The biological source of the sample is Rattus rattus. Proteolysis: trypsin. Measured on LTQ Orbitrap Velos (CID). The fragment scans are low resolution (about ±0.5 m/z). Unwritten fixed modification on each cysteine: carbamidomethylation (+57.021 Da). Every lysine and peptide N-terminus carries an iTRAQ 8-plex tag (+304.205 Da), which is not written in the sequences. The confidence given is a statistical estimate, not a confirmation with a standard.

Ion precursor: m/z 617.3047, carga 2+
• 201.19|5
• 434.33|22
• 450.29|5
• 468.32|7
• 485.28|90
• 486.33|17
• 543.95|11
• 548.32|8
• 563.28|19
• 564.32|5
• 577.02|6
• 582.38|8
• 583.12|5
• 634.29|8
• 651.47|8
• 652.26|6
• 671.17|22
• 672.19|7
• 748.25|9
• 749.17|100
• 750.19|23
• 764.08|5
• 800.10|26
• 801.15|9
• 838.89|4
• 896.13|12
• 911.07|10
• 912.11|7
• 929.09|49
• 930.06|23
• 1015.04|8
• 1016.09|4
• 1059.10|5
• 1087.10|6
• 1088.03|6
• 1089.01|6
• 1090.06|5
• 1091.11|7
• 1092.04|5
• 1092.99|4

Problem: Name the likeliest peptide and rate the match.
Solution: EEADFYR
Match confidence: 0.99

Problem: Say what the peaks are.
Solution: b1 = 434.33; y3 = 485.28; y3 iso1 = 486.33; b2 = 563.28; b2 iso1 = 564.32; y4-NH3 = 583.12; b3 = 634.29; y5 = 671.17; y5 iso1 = 672.19; b4 = 749.17; b4 iso1 = 750.19; y6 = 800.10; y6 iso1 = 801.15; b5 = 896.13